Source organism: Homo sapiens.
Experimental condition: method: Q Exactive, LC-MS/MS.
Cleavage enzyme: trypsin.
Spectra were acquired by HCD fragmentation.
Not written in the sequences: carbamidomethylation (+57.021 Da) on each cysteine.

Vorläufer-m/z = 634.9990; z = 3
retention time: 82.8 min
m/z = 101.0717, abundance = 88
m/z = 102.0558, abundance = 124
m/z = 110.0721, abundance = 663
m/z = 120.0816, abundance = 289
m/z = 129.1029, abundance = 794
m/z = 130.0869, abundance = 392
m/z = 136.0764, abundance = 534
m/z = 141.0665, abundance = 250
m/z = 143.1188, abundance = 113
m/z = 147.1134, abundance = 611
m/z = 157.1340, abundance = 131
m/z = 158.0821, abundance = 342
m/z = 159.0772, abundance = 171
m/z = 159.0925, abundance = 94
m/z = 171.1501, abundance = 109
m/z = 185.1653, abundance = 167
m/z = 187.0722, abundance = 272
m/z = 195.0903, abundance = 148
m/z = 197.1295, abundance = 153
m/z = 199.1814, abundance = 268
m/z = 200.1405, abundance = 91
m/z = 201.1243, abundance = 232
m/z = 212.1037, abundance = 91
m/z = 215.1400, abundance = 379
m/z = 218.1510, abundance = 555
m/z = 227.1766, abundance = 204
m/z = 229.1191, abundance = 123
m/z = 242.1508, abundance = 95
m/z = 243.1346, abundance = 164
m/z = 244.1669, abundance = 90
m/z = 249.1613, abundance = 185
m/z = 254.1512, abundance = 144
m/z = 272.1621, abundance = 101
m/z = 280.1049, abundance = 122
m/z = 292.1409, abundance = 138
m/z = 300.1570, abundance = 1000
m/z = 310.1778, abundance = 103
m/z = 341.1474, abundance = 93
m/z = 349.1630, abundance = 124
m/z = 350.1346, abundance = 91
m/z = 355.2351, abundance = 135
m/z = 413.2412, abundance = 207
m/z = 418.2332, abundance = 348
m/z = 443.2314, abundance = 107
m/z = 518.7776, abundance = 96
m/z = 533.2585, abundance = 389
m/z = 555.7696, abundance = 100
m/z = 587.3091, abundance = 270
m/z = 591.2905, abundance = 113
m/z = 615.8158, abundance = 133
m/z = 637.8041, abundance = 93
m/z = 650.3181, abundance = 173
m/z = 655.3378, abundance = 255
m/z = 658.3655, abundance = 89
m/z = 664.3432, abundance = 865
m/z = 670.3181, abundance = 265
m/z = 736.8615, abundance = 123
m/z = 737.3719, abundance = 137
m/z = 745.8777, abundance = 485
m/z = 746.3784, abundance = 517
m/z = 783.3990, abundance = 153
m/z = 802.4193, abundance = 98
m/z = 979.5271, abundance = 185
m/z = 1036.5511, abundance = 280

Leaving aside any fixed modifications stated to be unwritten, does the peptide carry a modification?
Yes. To be listed: deamidation on N14.

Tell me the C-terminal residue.
Lysine [K].

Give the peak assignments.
{"147.1134": "y1 +K", "218.1510": "y2 +A", "418.2332": "y4 +AE", "533.2585": "y5 +N[+0.9840]", "670.3181": "y6 +H", "783.3990": "y7 +I", "979.5271": "y9 +PV", "1036.5511": "y10 +G", "518.7776": "y10^2", "587.3091": "y11^2 +H", "615.8158": "y12^2 +G", "664.3432": "y13^2 +P", "745.8777": "y14^2 +Y", "802.4193": "y15^2 +I", "187.0722": "b2 +AD", "300.1570": "b3 +I", "413.2412": "b4 +I", "129.1029": "y1-H2O", "130.0869": "y1-NH3", "200.1405": "y2-H2O", "201.1243": "y2-NH3", "159.0772": "a2", "272.1621": "a3", "195.0903": "GH internal", "197.1295": "PV internal", "199.1814": "II-CO internal", "227.1766": "II internal", "229.1191": "DI internal", "254.1512": "GPV internal", "292.1409": "PGH internal", "349.1630": "PGHG internal", "102.0558": "Imm-E", "110.0721": "Imm-H", "136.0764": "Imm-Y", "746.3784": "y14^2 isotope"}

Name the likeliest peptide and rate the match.
ADIIYPGHGPVIHN[+0.9840]AEAK
Match probability: 0.99

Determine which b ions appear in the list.
b2, b3 and b4.

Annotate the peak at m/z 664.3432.
m/z 664.3432 is identified as y13^2, representing the last 13 residues (PGHGPVIHNAEAK), charge 2+.

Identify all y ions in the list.
y1, y2, y4, y5, y6, y7, y9, y10, y11, y12, y13, y14 and y15.